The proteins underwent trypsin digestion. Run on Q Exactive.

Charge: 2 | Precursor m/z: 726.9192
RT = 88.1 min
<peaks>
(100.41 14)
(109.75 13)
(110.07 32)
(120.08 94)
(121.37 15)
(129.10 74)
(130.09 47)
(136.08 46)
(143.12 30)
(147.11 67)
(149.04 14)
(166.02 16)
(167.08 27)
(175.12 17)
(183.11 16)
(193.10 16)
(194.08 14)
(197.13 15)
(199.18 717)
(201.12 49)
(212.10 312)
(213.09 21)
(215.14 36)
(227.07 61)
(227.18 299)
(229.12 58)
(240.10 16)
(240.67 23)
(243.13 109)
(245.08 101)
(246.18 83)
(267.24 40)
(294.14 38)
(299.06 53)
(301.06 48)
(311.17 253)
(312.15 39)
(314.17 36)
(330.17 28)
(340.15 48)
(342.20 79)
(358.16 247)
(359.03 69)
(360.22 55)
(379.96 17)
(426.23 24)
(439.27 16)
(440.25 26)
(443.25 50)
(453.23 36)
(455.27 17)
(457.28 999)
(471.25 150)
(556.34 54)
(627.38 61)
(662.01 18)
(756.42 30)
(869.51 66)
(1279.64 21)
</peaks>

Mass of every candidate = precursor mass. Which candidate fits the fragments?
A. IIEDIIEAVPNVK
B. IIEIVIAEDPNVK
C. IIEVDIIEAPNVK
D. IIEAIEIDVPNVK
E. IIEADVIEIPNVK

Option A, IIEDIIEAVPNVK. Ion matches (b and y): 10 for A, 5 for B, 5 for C, 6 for D and 5 for E.

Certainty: high
Fragment ions: 147.11 [y1 +K], 246.18 [y2 +V], 360.22 [y3 +N], 457.28 [y4 +P], 556.34 [y5 +V], 627.38 [y6 +A], 756.42 [y7 +E], 869.51 [y8 +I], 227.18 [b2 +II], 471.25 [b4 +ED], 129.10 [y1-H2O], 130.09 [y1-NH3], 439.27 [y4-H2O], 440.25 [y4-NH3], 453.23 [b4-H2O], 199.18 [a2], 443.25 [a4], 197.13 [int(VP)], 201.12 [int(DI-CO)], 212.10 [int(PN)], 215.14 [int(IE-CO)], 227.07 [int(ED-H2O)], 229.12 [int(DI)], 243.13 [int(IE)], 245.08 [int(ED)], 311.17 [int(VPN)], 314.17 [int(IEA)], 340.15 [int(IED-H2O)], 342.20 [int(DII)], 358.16 [int(IED)]